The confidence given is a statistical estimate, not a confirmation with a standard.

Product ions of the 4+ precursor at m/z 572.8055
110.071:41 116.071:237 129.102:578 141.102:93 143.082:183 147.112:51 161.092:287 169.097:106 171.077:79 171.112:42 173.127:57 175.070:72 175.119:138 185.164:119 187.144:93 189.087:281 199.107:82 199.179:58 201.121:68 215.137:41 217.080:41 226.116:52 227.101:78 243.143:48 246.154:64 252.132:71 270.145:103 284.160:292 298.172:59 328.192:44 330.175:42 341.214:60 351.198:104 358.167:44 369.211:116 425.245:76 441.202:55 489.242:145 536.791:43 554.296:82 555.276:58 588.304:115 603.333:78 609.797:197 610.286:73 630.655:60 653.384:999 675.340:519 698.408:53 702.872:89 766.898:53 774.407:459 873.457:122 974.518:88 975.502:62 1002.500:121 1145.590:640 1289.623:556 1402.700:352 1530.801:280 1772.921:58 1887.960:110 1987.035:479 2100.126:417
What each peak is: 175.119 -> y1 +R, 246.154 -> y2 +A, 653.384 -> y6, 1002.500 -> y9 +SFD, 609.797 -> y11^2 +SE, 1289.623 -> y12 +A, 1402.700 -> y13 +I, 1530.801 -> y14 +K, 1772.921 -> y16 +NK, 1887.960 -> y17 +D, 1987.035 -> y18 +V, 2100.126 -> y19 +L, 189.087 -> b2 +ST, 171.077 -> b2-H2O, 284.160 -> b3-H2O, 161.092 -> a2, 141.102 -> internal PA-CO, 169.097 -> internal PA, 187.144 -> internal TL-CO, 215.137 -> internal TL, 217.080 -> internal SE, 243.143 -> internal NK
Top hit: STLVDNKKIASESFDGPRPAR [99%]
Modifications: none; Elemental formula: C98H162N30O33; Monoisotopic mass: 2287.1921 Da; Explained intensity: 50%; Backbone bonds with an ion: 12 of 20; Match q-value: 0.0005; Stretches of unproven order: S1-T2, N6-K7, S11-E12, S13-D15, G16-P19

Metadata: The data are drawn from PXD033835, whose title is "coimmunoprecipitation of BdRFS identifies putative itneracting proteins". The sample derives from Brachypodium distachyon. Sample conditions: material: leaf; health: healthy; extract: co-immunoprecipitation eluate, in-gel trypsin digest. Proteolysis: trypsin. Instrument = Q Exactive HF. Fragments with a clear isotope pattern were recalculated as singly charged ions.